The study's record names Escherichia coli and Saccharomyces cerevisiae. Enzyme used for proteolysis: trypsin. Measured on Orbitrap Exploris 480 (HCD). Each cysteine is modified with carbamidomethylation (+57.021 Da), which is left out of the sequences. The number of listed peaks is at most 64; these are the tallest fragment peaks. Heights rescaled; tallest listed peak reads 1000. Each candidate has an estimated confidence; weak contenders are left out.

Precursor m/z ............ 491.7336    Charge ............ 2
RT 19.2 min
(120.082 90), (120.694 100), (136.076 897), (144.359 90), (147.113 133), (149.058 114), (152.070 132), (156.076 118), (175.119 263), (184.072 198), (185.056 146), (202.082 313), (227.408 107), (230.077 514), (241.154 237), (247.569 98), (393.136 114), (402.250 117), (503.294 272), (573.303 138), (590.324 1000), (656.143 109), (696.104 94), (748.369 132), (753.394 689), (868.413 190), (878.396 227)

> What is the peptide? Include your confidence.
NDYSTNLR
ID confidence: 99%

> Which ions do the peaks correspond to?
imm. Y = 136.08, y1 = 175.12, a2 = 202.08, b2 = 230.08, b3 = 393.14, y3 = 402.25, y4 = 503.29, y5-NH3 = 573.30, y5 = 590.32, y6 = 753.39, y7 = 868.41

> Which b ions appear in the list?
b2 and b3.

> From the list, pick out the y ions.
y1, y3, y4, y5, y6 and y7.

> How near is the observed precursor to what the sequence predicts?
Error +1.1 ppm vs. calculated m/z 491.7331.

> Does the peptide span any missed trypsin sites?
There are none.